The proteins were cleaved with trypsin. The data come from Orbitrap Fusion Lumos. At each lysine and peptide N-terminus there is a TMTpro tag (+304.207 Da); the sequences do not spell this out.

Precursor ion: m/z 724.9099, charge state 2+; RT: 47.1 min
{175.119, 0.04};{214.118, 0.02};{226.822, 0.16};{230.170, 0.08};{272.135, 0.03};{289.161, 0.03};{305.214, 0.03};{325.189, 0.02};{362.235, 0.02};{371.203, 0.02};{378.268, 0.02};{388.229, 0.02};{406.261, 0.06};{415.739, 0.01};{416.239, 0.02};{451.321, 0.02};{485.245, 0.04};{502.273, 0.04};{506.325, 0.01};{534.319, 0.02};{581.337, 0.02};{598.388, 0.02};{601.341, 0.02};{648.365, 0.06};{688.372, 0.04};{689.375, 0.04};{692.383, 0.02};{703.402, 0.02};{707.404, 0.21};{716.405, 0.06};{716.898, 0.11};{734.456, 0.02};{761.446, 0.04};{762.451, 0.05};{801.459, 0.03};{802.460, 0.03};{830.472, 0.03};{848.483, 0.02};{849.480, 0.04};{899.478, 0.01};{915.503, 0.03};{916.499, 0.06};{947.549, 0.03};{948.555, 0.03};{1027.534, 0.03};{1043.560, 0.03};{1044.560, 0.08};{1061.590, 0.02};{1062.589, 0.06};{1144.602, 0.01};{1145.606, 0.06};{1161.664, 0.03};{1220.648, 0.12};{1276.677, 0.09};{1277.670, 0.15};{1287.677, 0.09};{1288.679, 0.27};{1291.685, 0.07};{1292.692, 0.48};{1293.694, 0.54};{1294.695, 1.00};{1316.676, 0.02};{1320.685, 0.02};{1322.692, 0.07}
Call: TQNLSVNVGGR
Conf.: 99%
Modifications: only the fixed ones; Formula: C54[13C]7H106N18[15N]2O20; Theoretical neutral mass: 1447.8068 Da; Share of listed intensity explained: 16%; Bond coverage: 9 of 10; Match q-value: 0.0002; Order not fixed by the main ion series: none
Assigned peaks:
| m/z | ion |
|---|---|
| 175.119 | y1 |
| 289.161 | y3 |
| 388.229 | y4 |
| 502.273 | y5 |
| 601.341 | y6 |
| 688.372 | y7 |
| 801.459 | y8 |
| 915.503 | y9 |
| 1043.560 | y10 |
| 406.261 | b1 |
| 534.319 | b2 |
| 648.365 | b3 |
| 761.446 | b4 |
| 848.483 | b5 |
| 947.549 | b6 |
| 1061.590 | b7 |
| 272.135 | y3-17 |
| 371.203 | y4-17 |
| 485.245 | y5-17 |
| 830.472 | b5-18 |
| 1044.560 | b7-17 |
| 378.268 | a1 |
| 506.325 | a2 |
| 305.214 | whole tag |
| 948.555 | b6+i |